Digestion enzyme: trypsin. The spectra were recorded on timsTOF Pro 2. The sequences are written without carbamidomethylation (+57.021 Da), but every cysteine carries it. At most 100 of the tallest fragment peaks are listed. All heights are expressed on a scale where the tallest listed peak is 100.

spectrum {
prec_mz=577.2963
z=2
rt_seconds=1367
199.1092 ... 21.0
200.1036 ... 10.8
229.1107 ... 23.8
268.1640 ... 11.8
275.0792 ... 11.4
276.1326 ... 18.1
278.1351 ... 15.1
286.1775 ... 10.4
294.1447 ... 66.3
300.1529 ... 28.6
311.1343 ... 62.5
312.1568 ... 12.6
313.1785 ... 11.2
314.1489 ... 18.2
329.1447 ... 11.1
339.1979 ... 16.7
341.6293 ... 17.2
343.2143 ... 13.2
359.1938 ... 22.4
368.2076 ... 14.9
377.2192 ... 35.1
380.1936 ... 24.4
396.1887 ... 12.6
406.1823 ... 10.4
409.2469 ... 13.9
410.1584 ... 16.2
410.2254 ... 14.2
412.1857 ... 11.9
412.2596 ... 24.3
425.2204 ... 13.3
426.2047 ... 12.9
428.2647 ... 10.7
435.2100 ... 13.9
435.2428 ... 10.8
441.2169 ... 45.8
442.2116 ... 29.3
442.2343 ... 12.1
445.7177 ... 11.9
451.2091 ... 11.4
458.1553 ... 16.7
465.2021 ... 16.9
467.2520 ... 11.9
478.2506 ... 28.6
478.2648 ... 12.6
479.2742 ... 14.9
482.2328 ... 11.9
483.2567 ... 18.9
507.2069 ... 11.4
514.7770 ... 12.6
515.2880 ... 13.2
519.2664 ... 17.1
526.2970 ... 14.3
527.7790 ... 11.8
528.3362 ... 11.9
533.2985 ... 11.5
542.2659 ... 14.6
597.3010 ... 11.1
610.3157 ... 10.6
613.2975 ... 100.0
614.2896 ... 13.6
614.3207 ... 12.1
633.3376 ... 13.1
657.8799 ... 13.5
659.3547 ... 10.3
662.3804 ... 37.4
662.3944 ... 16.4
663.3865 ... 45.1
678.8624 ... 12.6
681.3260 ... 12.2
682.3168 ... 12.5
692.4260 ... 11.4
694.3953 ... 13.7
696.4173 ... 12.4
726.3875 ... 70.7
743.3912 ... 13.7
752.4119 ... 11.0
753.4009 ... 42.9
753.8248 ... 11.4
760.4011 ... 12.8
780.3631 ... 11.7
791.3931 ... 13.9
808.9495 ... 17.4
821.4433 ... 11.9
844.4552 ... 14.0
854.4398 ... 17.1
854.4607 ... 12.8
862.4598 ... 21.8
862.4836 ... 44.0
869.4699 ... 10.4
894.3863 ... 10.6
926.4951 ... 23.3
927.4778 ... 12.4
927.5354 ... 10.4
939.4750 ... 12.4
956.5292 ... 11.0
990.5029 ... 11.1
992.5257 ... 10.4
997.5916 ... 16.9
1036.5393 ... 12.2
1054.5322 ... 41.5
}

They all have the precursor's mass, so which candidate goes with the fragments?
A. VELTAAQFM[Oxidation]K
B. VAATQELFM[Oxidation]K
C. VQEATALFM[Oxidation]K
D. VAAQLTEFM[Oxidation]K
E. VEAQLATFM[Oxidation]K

Choose E, VEAQLATFM[Oxidation]K. Matches (b and y ions) = 3 for A, 3 for B, 5 for C, 3 for D and 8 for E.

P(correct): 99%
Labelled peaks: 268.1640 -> internal LAT-18; 286.1775 -> internal LAT; 294.1447 -> y2; 300.1529 -> b3; 311.1343 -> internal EAQ-18; 329.1447 -> internal EAQ; 377.2192 -> y3-64; 441.2169 -> y3; 478.2648 -> y4-64; 542.2659 -> y4; 613.2975 -> y5; 726.3875 -> y6; 854.4398 -> y7; 1054.5322 -> y9